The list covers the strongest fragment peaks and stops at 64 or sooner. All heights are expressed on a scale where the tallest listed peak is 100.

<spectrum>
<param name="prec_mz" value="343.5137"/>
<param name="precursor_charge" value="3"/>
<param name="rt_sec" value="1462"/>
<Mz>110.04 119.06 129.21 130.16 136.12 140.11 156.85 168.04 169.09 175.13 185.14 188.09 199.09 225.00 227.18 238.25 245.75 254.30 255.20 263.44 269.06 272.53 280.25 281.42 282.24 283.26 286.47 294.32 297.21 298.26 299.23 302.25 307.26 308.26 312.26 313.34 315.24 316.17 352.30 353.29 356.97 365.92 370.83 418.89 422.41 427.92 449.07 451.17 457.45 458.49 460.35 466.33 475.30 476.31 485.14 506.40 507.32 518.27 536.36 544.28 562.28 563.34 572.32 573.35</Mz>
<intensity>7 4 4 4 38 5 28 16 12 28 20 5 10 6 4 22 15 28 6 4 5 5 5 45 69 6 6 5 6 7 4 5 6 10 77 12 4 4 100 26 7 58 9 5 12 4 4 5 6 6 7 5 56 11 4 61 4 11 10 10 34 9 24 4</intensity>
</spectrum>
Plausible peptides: {"QGLAPSYHR": "99%"}
PTMs: none; Formula: C45H69N15O13; Calculated mass: 1027.5199 Da; Backbone bonds with an ion: 6 of 8; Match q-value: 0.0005; Measured neutral mass: 1027.519 Da
Peaks accounted for:
| m/z | ion |
|---|---|
| 175.13 | y1 |
| 312.26 | y2 |
| 156.85 | y2^2 |
| 475.30 | y3 |
| 562.28 | y4 |
| 281.42 | y4^2 |
| 365.92 | y6^2 |
| 422.41 | y7^2 |
| 168.04 | b2-18 |
| 536.36 | b6-18 |
| 238.25 | y3^2 or y6-18^3 |
| 110.04 | imm. H |
| 136.12 | imm. Y |
| 476.31 | y3+i |
| 563.34 | y4+i |

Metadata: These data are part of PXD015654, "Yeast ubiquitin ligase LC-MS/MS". Sample organism: Saccharomyces cerevisiae. Experimental condition: material: cells; medium: synthetic complete medium (SILAC light/heavy); time: early logarithmic phase. The proteins had been digested by trypsin. Fragment spectra were generated by CID and measured on LTQ Orbitrap Velos. Fragment tolerance: 0.5 m/z.